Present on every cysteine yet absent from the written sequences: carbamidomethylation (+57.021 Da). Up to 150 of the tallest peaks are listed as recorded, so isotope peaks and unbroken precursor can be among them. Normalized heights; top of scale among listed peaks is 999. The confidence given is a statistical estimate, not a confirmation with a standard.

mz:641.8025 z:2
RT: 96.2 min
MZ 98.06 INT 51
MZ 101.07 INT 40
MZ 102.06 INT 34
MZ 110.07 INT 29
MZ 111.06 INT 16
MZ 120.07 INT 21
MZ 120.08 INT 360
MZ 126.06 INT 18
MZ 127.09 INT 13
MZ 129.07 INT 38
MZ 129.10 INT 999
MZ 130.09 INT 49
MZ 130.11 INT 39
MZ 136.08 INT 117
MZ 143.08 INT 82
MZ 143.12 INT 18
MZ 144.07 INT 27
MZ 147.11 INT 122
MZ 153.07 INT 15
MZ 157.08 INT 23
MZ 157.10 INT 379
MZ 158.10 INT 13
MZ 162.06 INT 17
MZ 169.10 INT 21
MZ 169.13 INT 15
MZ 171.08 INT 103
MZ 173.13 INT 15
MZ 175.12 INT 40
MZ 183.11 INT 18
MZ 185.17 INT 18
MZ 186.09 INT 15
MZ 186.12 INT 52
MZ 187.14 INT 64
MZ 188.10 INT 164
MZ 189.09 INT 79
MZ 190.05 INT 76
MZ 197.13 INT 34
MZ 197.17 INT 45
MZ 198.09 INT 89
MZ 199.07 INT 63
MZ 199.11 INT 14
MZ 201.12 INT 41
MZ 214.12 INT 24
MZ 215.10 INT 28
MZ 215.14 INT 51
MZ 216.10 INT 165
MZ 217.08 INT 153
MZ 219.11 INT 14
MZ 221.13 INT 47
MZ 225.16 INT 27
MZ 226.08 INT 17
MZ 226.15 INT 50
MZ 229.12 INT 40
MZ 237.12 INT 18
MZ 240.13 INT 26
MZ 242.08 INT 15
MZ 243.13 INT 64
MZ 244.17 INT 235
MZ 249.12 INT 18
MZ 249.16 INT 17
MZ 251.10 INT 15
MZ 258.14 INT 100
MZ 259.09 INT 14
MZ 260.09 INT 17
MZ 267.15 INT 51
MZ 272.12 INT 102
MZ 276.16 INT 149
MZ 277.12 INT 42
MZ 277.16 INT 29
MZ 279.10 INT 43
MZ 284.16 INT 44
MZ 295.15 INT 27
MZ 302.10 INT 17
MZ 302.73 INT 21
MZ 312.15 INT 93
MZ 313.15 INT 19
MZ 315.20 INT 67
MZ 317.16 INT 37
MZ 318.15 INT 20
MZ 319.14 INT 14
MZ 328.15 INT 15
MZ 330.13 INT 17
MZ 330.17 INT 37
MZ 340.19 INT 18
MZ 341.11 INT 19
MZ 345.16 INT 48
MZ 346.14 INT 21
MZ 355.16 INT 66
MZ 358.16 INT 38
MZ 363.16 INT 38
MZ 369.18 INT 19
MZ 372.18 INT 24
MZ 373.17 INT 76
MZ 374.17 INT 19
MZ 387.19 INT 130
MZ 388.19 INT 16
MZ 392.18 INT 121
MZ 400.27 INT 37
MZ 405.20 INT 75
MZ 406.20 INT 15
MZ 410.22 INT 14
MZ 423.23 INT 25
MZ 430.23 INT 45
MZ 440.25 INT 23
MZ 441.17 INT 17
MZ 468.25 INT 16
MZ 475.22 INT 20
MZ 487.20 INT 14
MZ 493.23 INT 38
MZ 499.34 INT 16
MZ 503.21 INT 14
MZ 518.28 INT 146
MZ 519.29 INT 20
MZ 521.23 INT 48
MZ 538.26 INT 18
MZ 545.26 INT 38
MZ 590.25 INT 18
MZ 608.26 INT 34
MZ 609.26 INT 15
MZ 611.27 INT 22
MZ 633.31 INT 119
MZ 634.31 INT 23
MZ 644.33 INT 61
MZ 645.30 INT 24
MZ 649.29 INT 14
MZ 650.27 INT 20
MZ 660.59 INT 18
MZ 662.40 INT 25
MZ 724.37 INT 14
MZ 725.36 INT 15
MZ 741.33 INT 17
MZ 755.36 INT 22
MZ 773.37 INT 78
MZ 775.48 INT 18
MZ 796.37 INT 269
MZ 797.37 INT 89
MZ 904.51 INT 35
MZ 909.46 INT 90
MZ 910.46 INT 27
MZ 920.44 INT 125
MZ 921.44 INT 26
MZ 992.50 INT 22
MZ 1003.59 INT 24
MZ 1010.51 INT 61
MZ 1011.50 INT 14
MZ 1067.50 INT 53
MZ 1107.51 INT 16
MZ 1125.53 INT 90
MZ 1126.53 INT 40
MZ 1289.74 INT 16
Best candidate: NTFFEVDDAPK - very strong, 99%
Mods: none | Mass error: +2.1 ppm | Share of listed intensity explained: 38% | Bonds covered: 9 of 10 | Organism: Caenorhabditis elegans | Neutral mass: 1281.590 Da
Peak labels:
m/z 147.11: y1
m/z 244.17: y2
m/z 315.20: y3
m/z 430.23: y4
m/z 545.26: y5
m/z 644.33: y6
m/z 773.37: y7
m/z 387.19: y7++
m/z 920.44: y8
m/z 1067.50: y9
m/z 216.10: b2
m/z 363.16: b3
m/z 129.10: y1-H2O
m/z 130.09: y1-NH3
m/z 226.15: y2-H2O
m/z 755.36: y7-H2O
m/z 198.09: b2-H2O
m/z 199.07: b2-NH3
m/z 345.16: b3-H2O
m/z 346.14: b3-NH3
m/z 188.10: a2
m/z 302.10: int. DDA
m/z 330.13: int. VDD
m/z 102.06: Imm-E
m/z 120.08: Imm-F
m/z 130.11: y1-H2O isotope
m/z 921.44: y8 isotope
Likely co-fragmented peptide: GVDTLYDLEEK, 2+, precursor 641.32. Ions: b2 157.10, b3 272.12, y2 276.16, b4 373.17, y3 405.20, y4 518.28, y5 633.31, y6 796.37, y7 909.46, y9 1125.53

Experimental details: Species in the dataset: Caenorhabditis elegans and Homo sapiens. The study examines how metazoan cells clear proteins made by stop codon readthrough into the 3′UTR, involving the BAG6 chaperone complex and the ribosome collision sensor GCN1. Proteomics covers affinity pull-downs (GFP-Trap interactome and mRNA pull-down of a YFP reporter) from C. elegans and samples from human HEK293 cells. Digested with trypsin. Acquisition: HCD on Q Exactive HF.